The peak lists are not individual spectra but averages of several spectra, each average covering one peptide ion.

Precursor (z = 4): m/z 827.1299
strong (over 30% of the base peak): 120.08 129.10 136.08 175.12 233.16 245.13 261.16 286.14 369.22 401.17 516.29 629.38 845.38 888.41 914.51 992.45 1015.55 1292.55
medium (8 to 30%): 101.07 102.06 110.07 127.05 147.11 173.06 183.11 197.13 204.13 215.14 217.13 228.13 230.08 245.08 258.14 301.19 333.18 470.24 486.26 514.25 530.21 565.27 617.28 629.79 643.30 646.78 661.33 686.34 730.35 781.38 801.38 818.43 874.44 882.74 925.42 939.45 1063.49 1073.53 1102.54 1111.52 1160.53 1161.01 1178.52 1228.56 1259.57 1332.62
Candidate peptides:
* GDIDLEPFVTHTMSLDEINDAFDLM[Oxidation]HEGK, 99%
Molecular formula: C143H217N35O51S2 | Calculated mass: 3304.4904 Da | Bond coverage: 17 of 28 | Source protein: S-(hydroxymethyl)glutathione dehydrogenase (frmA, P25437) | Protein's organism: Escherichia coli | Order taken from the database: G1-D2, P7-M13, S14-I18
Ions assigned: 147.11: y1+, 204.13: y2+, 333.18: y3+, 470.24: y4+, 617.28: y5+, 730.35: y6+, 845.38: y7+, 992.45: y8+, 1063.49: y9+, 1178.52: y10+, 1292.55: y11+, 646.78: y11++, 925.42: y16++, 888.41: y23+++, 173.06: b2+, 286.14: b3+, 401.17: b4+, 514.25: b5+, 643.30: b6+, 129.10: y1-H2O+, 781.38: y7-CH4SO+, 1228.56: y11-CH4SO+, 258.14: a3+, 486.26: a5+, 102.06: imm. E, 110.07: imm. H, 120.08: imm. F

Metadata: Taxonomy: Escherichia coli. Dissociation method: HCD.